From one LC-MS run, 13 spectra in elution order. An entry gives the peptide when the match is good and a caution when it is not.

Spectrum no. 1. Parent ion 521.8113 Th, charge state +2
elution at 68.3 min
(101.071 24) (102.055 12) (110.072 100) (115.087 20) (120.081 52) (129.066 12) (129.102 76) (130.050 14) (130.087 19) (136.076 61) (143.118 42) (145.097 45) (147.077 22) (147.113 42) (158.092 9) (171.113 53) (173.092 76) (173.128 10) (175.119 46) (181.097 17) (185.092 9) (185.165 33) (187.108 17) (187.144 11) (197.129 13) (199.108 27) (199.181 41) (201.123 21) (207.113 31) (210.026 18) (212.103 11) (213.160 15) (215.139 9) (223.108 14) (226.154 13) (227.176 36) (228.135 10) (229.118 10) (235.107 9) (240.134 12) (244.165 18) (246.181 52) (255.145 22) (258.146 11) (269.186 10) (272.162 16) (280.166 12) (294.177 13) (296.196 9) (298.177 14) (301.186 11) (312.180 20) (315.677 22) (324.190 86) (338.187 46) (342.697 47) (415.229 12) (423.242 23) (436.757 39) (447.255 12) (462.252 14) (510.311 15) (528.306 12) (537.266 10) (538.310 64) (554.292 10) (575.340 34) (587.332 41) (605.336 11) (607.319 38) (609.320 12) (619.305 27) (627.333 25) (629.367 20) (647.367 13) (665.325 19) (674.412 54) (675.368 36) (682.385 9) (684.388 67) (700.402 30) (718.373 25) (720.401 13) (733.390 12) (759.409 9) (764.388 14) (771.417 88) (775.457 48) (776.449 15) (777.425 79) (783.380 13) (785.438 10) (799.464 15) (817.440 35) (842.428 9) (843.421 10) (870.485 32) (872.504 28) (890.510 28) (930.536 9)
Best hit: VAPTVLTDVK
Probability: 99%
Modifications: none
Calculated mass: 1041.6070 Da
Matched intensity: 19%
Bond coverage: 7 of 9
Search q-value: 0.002
Protein match: Aldehyde dehydrogenase (DPMN_011978, A0A9D4S0V5)
Measured neutral mass: 1041.608 Da
Ion assignments: 147.113 y1 +K; 246.181 y2 +V; 462.252 y4 +TD; 575.340 y5 +L; 674.412 y6 +V; 775.457 y7 +T; 872.504 y8 +P; 436.757 y8 2+; 171.113 b2 +VA; 129.102 y1-H2O; 130.087 y1-NH3; 143.118 a2

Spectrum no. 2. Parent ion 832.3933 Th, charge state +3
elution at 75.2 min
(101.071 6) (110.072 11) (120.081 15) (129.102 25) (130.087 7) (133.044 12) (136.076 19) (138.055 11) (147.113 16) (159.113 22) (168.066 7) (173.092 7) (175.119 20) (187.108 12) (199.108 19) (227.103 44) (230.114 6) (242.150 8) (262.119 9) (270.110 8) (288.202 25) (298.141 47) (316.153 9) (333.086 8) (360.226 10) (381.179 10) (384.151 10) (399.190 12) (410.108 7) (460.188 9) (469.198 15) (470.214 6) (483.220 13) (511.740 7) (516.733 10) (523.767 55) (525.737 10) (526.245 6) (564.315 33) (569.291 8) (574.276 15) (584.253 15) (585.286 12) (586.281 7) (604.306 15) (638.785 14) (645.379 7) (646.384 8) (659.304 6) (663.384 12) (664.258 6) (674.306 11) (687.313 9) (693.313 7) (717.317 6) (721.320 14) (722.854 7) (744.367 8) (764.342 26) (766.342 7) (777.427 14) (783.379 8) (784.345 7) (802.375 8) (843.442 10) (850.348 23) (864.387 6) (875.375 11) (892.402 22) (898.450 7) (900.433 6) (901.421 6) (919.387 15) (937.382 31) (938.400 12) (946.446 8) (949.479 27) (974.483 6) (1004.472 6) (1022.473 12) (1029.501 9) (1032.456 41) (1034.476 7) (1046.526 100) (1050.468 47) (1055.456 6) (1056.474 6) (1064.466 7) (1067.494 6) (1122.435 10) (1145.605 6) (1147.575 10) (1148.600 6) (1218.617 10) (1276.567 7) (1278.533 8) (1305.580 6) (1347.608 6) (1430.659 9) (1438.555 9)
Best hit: SVEMHHESLPEASPGDNVGFNIK with an M+1 precursor
Probability: 99%
Modifications: none
Calculated mass: 2493.1594 Da
Matched intensity: 38%
Bond coverage: 11 of 22
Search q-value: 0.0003
Measured neutral mass: 2494.158 Da (M+1 peak)
Ion assignments: 147.113 y1 +K; 1147.575 y11; 1218.617 y12 +A; 722.854 y14 2+ +PE; 187.108 b2 +SV; 316.153 b3 +E; 584.253 b5 +MH; 721.320 b6 +H; 850.348 b7 +E; 937.382 b8 +S; 469.198 b8 2+; 1050.468 b9 +L; 525.737 b9 2+; 1276.567 b11 +PE; 638.785 b11 2+; 1347.608 b12 +A; 674.306 b12 2+; 766.342 b14 2+ +SP; 129.102 y1-H2O; 130.087 y1-NH3; 298.141 b3-H2O; 919.387 b8-H2O; 460.188 b8-H2O 2+; 1032.456 b9-H2O; 516.733 b9-H2O 2+; 159.113 a2; 693.313 a6; 1022.473 a9; 270.110 int. PGD; 384.151 int. PGDN; 483.220 int. PGDNV; 110.072 imm(H); 120.081 imm(F)

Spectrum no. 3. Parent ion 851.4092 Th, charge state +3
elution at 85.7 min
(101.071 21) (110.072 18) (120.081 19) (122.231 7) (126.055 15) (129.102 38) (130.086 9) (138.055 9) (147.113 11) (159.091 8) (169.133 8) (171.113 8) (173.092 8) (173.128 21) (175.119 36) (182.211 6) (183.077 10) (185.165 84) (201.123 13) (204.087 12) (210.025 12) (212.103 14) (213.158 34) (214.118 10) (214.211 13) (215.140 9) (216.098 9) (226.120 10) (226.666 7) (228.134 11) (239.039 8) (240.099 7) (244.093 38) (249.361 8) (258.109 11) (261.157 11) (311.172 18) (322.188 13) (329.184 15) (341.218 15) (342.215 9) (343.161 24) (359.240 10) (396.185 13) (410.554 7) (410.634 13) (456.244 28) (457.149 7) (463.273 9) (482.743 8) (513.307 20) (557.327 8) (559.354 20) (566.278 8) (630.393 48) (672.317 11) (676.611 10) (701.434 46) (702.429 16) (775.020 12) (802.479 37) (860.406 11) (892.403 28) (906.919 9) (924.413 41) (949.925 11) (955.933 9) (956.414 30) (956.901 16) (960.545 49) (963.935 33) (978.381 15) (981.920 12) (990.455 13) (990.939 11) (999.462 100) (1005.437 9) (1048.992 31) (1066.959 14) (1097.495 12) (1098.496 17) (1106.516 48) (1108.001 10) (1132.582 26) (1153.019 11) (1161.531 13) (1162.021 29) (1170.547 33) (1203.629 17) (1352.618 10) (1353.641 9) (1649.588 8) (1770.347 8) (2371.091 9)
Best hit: LVQDVANNTNEEAGDGTTAATVLAR with a sodium ion in place of a proton (+21.982 Da); the site is not settled
Probability: 90%
Protein match: Heat shock protein 60 (DPMN_062056, A0A9D4HIY9)
Measured neutral mass: 2551.206 Da
Ion assignments: 175.119 y1 +R; 359.240 y3 +LA; 559.354 y5 +TV; 630.393 y6 +A; 701.434 y7 +A; 802.479 y8 +T; 960.545 y10 +GT; 1132.582 y12 +GD; 1203.629 y13 +A; 906.919 y18 2+; 963.935 y19 2+ +N; 999.462 y20 2+ +A; 1048.992 y21 2+ +V; 1106.516 y22 2+ +D; 1170.547 y23 2+ +Q; 213.158 b2 +LV; 341.218 b3 +Q; 456.244 b4 +D; 342.215 y3-NH3; 990.455 y20-H2O 2+; 990.939 y20-NH3 2+; 1097.495 y22-H2O 2+; 1161.531 y23-H2O 2+; 1162.021 y23-NH3 2+; 185.165 a2; 171.113 int. VA; 173.092 int. TA; 173.128 int. TV-CO; 201.123 int. TV; 216.098 int. NT; 228.134 int. VQ; 240.099 int. EAG-H2O; 244.093 int. QD; 258.109 int. EAG; 343.161 int. VQD; 101.071 imm(Q)

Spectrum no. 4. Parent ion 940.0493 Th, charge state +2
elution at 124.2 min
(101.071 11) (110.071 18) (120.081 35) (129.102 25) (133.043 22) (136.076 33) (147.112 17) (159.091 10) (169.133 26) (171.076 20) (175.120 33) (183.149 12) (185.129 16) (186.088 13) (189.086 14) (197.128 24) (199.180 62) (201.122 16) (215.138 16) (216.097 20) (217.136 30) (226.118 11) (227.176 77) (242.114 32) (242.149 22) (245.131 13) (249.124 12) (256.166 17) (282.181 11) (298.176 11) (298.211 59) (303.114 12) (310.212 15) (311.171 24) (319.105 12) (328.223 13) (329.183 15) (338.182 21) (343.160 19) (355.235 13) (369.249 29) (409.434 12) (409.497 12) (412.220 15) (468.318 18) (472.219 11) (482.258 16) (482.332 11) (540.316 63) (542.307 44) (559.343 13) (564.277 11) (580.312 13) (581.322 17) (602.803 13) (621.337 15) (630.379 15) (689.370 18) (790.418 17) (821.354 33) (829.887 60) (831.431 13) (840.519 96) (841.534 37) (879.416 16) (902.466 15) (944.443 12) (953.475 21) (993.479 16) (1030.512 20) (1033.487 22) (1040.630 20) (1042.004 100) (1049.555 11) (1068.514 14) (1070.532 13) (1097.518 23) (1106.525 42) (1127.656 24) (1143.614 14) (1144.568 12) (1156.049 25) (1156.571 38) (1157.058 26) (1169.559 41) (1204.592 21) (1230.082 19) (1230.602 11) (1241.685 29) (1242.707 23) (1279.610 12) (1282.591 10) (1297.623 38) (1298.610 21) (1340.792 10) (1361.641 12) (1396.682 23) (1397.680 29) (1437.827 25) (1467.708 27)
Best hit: IITNPVNSTVPIAAEVLK
Probability: 99%
Modifications: none
Calculated mass: 1878.0826 Da
Matched intensity: 19%
Bond coverage: 11 of 17
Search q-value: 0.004
Protein match: Malate dehydrogenase (DPMN_015917, A0A9D4S426)
Measured neutral mass: 1878.084 Da
Ion assignments: 147.112 y1 +K; 559.343 y5; 630.379 y6 +A; 840.519 y8 +PI; 1040.630 y10 +TV; 1127.656 y11 +S; 1241.685 y12 +N; 1340.792 y13 +V; 1437.827 y14 +P; 227.176 b2 +II; 328.223 b3 +T; 129.102 y1-H2O; 310.212 b3-H2O; 199.180 a2

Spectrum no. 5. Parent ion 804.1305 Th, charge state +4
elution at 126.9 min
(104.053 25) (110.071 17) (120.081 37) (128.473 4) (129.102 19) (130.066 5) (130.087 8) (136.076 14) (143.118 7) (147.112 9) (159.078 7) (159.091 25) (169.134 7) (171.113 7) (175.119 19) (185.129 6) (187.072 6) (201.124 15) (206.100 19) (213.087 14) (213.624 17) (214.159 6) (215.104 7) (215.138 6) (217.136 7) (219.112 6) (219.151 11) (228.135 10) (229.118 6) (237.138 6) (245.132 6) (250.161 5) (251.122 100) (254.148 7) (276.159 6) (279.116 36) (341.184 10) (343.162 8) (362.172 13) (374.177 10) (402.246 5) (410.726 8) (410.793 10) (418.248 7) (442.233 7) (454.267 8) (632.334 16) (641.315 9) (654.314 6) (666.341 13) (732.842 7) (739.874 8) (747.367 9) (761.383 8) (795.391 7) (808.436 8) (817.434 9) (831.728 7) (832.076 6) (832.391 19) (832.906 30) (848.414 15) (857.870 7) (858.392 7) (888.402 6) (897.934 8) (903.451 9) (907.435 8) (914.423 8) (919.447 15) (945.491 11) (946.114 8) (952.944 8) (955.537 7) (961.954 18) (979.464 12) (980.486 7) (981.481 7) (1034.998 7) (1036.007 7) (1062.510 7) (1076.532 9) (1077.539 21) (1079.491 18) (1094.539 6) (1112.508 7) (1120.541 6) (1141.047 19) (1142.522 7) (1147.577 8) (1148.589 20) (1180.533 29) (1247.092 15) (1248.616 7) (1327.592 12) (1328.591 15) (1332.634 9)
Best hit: MFVDLNPDPDKIIYSHFTC(+57.02)ATDTENIR with an M+1 precursor
Probability: 90%
Other possibilities: MFVDLN(+0.98)PDPDKIIYSHFTC(+57.02)ATDTENIR (confidence 5%)
The extra dalton could be deamidation or an isotope peak.
Modifications: carbamidomethylation on C19
Calculated mass: 3211.4954 Da
Matched intensity: 51%
Bond coverage: 17 of 26
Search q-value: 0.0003
Protein match: Guanine nucleotide-binding protein subunit alpha (DPMN_029483, A0A9D4LWJ1)
Measured neutral mass: 3212.493 Da (M+1 peak)
Ion assignments (top candidate): 175.119 y1 +R; 402.246 y3 +NI; 632.334 y5 +TE; 747.367 y6 +D; 848.414 y7 +T; 919.447 y8 +A; 1079.491 y9 +C(+57.02); 1180.533 y10 +T; 1327.592 y11 +F; 732.842 y12 2+ +H; 857.870 y14 2+ +YS; 914.423 y15 2+ +I; 1034.998 y17 2+ +KI; 1141.047 y19 2+ +PD; 1247.092 y21 2+ +PD; 831.728 y21 3+; 907.435 y23 3+ +LN; 279.116 b2 +MF; 961.954 y16-H2O 2+; 1332.634 b23-H2O 2+; 251.122 a2; 201.124 int. DL-CO; 213.087 int. PD; 215.104 int. VD; 228.135 int. LN; 229.118 int. DL; 341.184 int. PDK; 343.162 int. DLN; 362.172 int. FVD; 442.233 int. VDLN; 454.267 int. PDKI; 104.053 imm(M); 110.071 imm(H); 120.081 imm(F); 136.076 imm(Y); 1328.591 y11 iso1

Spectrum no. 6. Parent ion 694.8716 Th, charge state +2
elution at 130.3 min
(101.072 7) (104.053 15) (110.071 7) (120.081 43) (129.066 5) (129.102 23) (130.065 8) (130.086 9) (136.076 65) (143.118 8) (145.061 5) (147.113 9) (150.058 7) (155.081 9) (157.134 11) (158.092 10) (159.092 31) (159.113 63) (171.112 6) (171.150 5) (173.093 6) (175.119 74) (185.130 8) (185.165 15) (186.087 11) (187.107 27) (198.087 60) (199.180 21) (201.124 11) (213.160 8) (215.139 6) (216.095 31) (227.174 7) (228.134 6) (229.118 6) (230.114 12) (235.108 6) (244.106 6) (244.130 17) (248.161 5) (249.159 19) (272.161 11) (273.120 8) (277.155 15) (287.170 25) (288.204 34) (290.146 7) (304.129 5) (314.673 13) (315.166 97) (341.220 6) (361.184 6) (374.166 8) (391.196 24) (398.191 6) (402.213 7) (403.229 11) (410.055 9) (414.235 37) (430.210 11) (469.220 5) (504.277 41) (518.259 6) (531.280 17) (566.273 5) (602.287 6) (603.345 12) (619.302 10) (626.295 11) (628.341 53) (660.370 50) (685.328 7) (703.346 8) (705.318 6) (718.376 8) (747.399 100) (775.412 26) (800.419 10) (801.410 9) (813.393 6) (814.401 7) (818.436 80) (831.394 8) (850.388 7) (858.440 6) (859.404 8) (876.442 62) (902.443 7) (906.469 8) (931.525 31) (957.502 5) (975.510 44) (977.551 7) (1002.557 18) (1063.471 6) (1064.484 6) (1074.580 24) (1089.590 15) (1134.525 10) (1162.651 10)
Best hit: (+43.01)-TAVVVGTVTDDLR
Probability: 90%
Modifications: carbamylation on the N-terminus
Calculated mass: 1387.7307 Da
Matched intensity: 31%
Bond coverage: 11 of 12
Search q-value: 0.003
Protein match: Large ribosomal subunit protein uL15/eL18 domain-containing protein (DPMN_035853, A0A9D4MBF6)
Measured neutral mass: 1387.729 Da
Ion assignments: 175.119 y1 +R; 288.204 y2 +L; 403.229 y3 +D; 518.259 y4 +D; 619.302 y5 +T; 718.376 y6 +V; 876.442 y8 +GT; 975.510 y9 +V; 1074.580 y10 +V; 145.061 b1 +(+43.01)-T; 216.095 b2 +A; 315.166 b3 +V; 414.235 b4 +V; 158.092 y1-NH3; 801.410 y7-H2O; 858.440 y8-H2O; 430.210 y8-NH3 2+; 957.502 y9-H2O; 198.087 b2-H2O; 287.170 a3

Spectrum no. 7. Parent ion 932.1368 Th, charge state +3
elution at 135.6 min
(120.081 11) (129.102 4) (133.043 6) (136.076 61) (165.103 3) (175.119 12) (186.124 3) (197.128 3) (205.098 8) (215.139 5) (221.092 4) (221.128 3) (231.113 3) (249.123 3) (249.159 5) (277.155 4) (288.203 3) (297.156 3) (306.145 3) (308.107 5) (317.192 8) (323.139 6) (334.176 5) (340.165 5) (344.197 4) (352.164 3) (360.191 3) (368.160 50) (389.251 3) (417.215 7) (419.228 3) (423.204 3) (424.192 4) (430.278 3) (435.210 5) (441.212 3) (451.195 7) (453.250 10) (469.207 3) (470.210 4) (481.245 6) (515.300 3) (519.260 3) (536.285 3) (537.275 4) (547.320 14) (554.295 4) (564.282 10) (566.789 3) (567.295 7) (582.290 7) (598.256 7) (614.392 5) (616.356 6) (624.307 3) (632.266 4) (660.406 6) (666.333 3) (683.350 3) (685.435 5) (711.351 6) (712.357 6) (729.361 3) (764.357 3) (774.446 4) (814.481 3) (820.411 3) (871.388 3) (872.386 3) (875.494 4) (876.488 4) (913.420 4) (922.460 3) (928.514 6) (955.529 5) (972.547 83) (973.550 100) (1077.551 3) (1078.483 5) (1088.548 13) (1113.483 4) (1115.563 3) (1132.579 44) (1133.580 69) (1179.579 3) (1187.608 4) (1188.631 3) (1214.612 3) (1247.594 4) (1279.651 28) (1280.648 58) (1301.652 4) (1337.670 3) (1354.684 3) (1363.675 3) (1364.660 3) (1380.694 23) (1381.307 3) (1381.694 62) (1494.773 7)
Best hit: KMAALTPGFSGADIMNVC(+57.02)NEAALIAAR with an M+2 precursor
Probability: 90%
Modifications: carbamidomethylation on C18
Calculated mass: 2791.3819 Da
Matched intensity: 22%
Bond coverage: 14 of 26
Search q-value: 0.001
Protein match: AAA+ ATPase domain-containing protein (DPMN_169694, A0A9D4DVQ0)
Measured neutral mass: 2793.389 Da (M+2 peak)
Ion assignments: 175.119 y1 +R; 317.192 y3 +AA; 430.278 y4 +I; 614.392 y6 +AL; 685.435 y7 +A; 814.481 y8 +E; 928.514 y9 +N; 1088.548 y10 +C(+57.02); 1187.608 y11 +V; 1301.652 y12 +N; 515.300 b5; 616.356 b6 +T; 1132.579 b12; 566.789 b12 2+; 1247.594 b13 +D; 624.307 b13 2+; 1115.563 b12-NH3; 120.081 imm(F); 133.043 imm(C(cam)); 567.295 b12 2+ iso1; 1133.580 b12 iso1

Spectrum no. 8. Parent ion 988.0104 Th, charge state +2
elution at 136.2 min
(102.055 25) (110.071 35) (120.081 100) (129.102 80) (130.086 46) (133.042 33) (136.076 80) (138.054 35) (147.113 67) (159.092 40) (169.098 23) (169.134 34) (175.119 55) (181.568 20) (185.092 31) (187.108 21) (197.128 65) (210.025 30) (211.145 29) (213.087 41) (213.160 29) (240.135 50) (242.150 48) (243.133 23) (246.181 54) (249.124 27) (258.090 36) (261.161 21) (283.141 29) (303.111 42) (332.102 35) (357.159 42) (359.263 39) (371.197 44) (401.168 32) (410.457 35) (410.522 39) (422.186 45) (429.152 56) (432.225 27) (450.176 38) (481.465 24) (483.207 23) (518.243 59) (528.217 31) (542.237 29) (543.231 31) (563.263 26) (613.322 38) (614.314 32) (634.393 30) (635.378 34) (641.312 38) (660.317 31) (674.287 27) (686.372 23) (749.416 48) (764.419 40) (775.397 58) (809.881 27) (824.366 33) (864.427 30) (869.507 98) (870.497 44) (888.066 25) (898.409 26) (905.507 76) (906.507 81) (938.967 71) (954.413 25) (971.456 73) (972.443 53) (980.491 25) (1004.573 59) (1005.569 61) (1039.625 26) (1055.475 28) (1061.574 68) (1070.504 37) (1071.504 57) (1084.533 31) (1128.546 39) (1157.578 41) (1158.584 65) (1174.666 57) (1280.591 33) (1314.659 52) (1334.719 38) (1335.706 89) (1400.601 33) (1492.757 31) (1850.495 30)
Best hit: VPC(+57.02)GNIC(+57.02)GLVGVDQFLVK
Probability: 99%
Modifications: carbamidomethylation on C3 and carbamidomethylation on C7
Calculated mass: 1974.0067 Da
Matched intensity: 35%
Bond coverage: 12 of 17
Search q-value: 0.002
Protein match: Tr-type G domain-containing protein (DPMN_107685, A0A9D4K7C8)
Measured neutral mass: 1974.006 Da
Ion assignments: 147.113 y1 +K; 246.181 y2 +V; 359.263 y3 +L; 634.393 y5 +QF; 749.416 y6 +D; 905.507 y8 +GV; 1004.573 y9 +V; 1174.666 y11 +GL; 1334.719 y12 +C(+57.02); 197.128 b2 +VP; 357.159 b3 +C(+57.02); 528.217 b5 +GN; 641.312 b6 +I; 971.456 b9 +C(+57.02)GL; 1070.504 b10 +V; 129.102 y1-H2O; 130.086 y1-NH3; 954.413 b9-NH3; 169.134 a2; 332.102 int. C(+57.02)GN; 429.152 int. PC(+57.02)GN; 542.237 int. PC(+57.02)GNI; 120.081 imm(F); 133.042 imm(C(cam)); 906.507 y8 iso1; 1005.569 y9 iso1

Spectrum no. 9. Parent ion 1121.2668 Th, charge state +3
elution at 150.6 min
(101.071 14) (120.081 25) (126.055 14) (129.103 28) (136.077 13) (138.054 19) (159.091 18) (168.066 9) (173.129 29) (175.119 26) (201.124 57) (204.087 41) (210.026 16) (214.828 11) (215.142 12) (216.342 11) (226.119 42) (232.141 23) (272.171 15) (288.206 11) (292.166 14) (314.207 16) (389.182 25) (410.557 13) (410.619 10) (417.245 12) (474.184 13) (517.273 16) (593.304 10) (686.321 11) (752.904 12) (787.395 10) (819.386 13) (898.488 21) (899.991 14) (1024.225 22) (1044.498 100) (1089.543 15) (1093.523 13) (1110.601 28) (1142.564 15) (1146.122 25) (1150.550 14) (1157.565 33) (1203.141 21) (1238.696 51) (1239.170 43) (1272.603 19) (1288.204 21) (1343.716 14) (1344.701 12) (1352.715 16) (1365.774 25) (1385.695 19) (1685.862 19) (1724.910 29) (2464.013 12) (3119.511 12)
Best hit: SLLTDEQVANAPVLILGNKIDIPGAASEDEIR
Probability: 90%
Modifications: none
Calculated mass: 3360.7777 Da
Matched intensity: 48%
Bond coverage: 15 of 31
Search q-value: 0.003
Protein match: small monomeric GTPase (DPMN_032545, A0A9D4M4X2)
Measured neutral mass: 3360.779 Da
Ion assignments: 175.119 y1 +R; 288.206 y2 +I; 417.245 y3 +E; 819.386 y7; 1044.498 y10 +PGA; 1157.565 y11 +I; 1272.603 y12 +D; 1385.695 y13 +I; 1110.601 y21 2+; 1146.122 y22 2+ +A; 1203.141 y23 2+ +N; 1238.696 y24 2+ +A; 1288.204 y25 2+ +V; 201.124 b2 +SL; 314.207 b3 +L; 787.395 b7; 1142.564 b11; 1343.716 y26-NH3 2+; 173.129 a2; 226.119 int. PGA; 474.184 int. TDEQ; 101.071 imm(Q)

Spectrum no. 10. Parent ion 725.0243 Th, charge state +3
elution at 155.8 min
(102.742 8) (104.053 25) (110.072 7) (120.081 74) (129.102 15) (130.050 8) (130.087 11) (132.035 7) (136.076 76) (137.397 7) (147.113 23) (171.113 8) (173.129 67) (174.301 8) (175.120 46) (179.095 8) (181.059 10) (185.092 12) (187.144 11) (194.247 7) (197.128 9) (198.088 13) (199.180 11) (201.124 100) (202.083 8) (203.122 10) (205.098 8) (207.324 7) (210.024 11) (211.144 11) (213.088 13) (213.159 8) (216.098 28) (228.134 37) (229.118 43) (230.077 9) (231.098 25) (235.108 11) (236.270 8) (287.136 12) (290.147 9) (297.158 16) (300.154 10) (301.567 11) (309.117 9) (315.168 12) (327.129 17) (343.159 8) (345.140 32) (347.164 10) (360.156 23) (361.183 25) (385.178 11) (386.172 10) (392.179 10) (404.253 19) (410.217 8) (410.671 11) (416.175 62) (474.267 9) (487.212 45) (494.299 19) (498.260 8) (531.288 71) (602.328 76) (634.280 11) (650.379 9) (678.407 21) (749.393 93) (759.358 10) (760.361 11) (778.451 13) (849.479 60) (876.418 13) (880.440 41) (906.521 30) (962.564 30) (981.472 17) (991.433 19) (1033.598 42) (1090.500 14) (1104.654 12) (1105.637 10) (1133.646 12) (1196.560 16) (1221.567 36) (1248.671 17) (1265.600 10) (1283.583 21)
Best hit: DLYANTVLSGGTTMFAGIADR
Probability: 75%
Measured neutral mass: 2172.051 Da
Ion assignments: 175.120 y1 +R; 290.147 y2 +D; 361.183 y3 +A; 474.267 y4 +I; 531.288 y5 +G; 602.328 y6 +A; 749.393 y7 +F; 880.440 y8 +M; 981.472 y9 +T; 1196.560 y12 +GGT; 1283.583 y13 +S; 229.118 b2 +DL; 392.179 b3 +Y; 1265.600 y13-H2O; 759.358 b7-H2O; 760.361 b7-NH3; 201.124 a2; 171.113 int. GI; 198.088 int. NT-H2O; 202.083 int. SGG; 213.159 int. VL; 216.098 int. NT; 235.108 int. YA; 287.136 int. ANT; 297.158 int. NTV-H2O; 300.154 int. IAD; 315.168 int. NTV; 104.053 imm(M); 120.081 imm(F); 136.076 imm(Y)

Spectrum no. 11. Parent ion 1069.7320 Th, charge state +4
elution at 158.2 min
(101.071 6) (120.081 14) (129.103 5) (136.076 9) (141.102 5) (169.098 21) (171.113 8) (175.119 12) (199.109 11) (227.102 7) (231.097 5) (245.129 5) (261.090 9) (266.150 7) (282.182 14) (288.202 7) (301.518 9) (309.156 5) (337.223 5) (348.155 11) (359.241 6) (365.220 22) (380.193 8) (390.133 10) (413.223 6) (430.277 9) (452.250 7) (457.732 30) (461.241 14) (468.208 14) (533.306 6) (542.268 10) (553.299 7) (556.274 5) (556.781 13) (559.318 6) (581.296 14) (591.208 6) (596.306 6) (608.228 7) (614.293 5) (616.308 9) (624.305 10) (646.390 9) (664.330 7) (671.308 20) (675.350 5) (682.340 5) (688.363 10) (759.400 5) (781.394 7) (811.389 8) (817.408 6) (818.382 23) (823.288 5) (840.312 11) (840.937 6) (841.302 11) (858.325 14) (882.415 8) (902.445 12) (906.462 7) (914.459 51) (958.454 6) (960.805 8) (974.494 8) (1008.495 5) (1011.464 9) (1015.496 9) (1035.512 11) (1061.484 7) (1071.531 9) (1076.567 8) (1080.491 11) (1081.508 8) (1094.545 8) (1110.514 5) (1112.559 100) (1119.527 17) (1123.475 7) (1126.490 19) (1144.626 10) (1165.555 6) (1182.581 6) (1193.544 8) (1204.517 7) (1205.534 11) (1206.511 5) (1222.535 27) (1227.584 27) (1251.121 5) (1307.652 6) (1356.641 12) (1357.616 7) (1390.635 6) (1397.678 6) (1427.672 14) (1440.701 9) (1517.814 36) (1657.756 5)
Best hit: unassigned
Measured neutral mass: 4274.899 Da

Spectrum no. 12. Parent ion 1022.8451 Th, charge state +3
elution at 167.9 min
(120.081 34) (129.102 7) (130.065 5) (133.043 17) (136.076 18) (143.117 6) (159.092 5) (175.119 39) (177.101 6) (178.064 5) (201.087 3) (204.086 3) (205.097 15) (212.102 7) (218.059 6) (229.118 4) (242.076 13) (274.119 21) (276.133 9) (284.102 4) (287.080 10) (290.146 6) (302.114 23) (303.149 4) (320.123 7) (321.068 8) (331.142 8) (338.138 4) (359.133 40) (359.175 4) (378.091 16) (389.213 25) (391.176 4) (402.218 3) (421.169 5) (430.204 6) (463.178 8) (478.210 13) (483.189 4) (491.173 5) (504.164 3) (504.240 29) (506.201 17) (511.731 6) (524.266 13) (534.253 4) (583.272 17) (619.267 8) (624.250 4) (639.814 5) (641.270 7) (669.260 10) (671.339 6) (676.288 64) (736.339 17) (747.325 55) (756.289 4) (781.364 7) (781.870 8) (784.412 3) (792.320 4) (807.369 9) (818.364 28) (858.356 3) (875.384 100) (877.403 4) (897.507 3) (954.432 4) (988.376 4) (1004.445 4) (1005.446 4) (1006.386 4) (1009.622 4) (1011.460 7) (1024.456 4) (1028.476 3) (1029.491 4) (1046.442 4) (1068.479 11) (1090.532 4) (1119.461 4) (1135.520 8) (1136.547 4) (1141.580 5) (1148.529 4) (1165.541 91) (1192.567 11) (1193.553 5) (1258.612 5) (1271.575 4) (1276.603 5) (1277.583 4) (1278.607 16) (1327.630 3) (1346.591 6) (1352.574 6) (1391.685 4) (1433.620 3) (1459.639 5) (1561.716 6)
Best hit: AEYGIDEIQAADIDGLIIPGGFAPDYWR with an M+1 precursor
Probability: 90%
Modifications: none
Calculated mass: 3064.4818 Da
Matched intensity: 30%
Bond coverage: 14 of 27
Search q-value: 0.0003
Protein match: DJ-1/PfpI domain-containing protein (DPMN_169386, A0A9D4DUK1)
Measured neutral mass: 3065.513 Da (M+1 peak)
Ion assignments: 175.119 y1 +R; 524.266 y3 +YW; 736.339 y5 +PD; 807.369 y6 +A; 954.432 y7 +F; 1011.460 y8 +G; 1068.479 y9 +G; 1165.541 y10 +P; 583.272 y10 2+; 1278.607 y11 +I; 639.814 y11 2+; 1391.685 y12 +I; 201.087 b2 +AE; 421.169 b4 +YG; 534.253 b5 +I; 1561.716 b15; 1148.529 y10-NH3; 212.102 int. PGG; 276.133 int. GFA; 430.204 int. PGGFA; 120.081 imm(F); 136.076 imm(Y); 159.092 imm(W)

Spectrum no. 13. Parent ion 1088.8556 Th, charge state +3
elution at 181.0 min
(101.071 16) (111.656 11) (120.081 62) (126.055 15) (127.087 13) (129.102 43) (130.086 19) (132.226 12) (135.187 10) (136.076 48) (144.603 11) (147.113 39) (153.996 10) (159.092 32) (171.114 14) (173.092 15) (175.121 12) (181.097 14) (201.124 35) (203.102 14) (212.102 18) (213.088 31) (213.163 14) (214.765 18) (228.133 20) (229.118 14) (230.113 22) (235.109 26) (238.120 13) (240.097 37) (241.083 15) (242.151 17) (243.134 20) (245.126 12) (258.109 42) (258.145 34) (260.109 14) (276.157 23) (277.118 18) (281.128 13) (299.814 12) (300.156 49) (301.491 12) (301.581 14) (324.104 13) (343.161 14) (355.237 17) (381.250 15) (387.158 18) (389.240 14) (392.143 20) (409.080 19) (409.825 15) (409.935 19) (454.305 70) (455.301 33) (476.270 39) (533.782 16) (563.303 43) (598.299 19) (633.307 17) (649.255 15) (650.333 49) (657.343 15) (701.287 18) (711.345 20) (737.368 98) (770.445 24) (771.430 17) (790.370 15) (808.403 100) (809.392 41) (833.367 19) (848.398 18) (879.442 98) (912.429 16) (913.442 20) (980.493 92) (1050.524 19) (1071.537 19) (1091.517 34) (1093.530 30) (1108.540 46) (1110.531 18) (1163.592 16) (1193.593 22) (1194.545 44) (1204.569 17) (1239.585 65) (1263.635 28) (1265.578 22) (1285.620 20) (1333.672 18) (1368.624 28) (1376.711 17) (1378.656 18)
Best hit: no confident match
Measured neutral mass: 3263.545 Da

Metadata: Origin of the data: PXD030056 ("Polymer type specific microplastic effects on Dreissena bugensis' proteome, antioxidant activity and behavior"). Source species: Dreissena rostriformis bugensis. Experimental condition: material: digestive gland. Digestion was done with trypsin. The instrument in this experiment was Q Exactive HF-X.